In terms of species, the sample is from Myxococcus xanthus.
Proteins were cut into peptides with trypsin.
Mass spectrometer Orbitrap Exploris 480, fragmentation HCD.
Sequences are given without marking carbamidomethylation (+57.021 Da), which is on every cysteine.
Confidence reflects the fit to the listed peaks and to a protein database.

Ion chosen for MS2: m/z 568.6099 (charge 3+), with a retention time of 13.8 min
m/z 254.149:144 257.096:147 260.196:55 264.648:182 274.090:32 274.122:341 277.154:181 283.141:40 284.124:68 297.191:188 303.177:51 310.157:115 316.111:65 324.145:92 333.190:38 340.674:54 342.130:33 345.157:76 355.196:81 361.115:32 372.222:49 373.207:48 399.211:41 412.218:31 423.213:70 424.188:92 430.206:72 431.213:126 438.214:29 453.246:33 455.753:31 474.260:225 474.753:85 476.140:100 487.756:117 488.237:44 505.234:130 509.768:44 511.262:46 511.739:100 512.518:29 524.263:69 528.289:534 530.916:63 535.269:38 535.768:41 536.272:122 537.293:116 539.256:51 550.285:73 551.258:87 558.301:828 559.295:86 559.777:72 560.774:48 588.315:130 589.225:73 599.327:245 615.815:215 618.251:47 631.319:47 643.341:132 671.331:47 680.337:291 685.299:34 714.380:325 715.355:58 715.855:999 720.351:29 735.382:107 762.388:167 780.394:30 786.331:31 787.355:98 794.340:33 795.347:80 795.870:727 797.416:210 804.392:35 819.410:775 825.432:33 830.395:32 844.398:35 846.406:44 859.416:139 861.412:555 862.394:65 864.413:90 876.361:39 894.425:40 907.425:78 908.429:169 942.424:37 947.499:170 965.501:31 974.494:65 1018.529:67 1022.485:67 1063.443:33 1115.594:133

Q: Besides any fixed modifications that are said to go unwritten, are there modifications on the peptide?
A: None.

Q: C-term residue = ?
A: Residue: arginine (R).

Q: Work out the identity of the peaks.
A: y3 at 303.177, y5 at 528.289, y5++ at 264.648, y6 at 599.327, y7 at 762.388, y8 at 819.410, y9 at 947.499, y9++ at 474.260, y11 at 1115.594, y11++ at 558.301, y12++ at 615.815, y13++ at 680.337, y14++ at 715.855, y15++ at 795.870, y15+++ at 530.916, b2 at 274.122, b3 at 345.157, b5 at 589.225, y5-NH3 at 511.262, y13-H2O++ at 671.331, y15-NH3++ at 787.355, int DPA at 284.124, int PAK at 297.191, int EDP at 342.130, int CAE at 361.115, int DPAK at 412.218, int PAKGYA at 588.315

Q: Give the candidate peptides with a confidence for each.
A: LCAEDPAKGYAPQAGR [99%]
Further peaks fit a co-eluting peptide: YLM(+15.99)ANGVEPK (2+), giving b2 at 277.154, y3 at 373.207, b3 at 424.188, y6 at 643.341, y7 at 714.380, y8 at 861.412, y9 at 974.494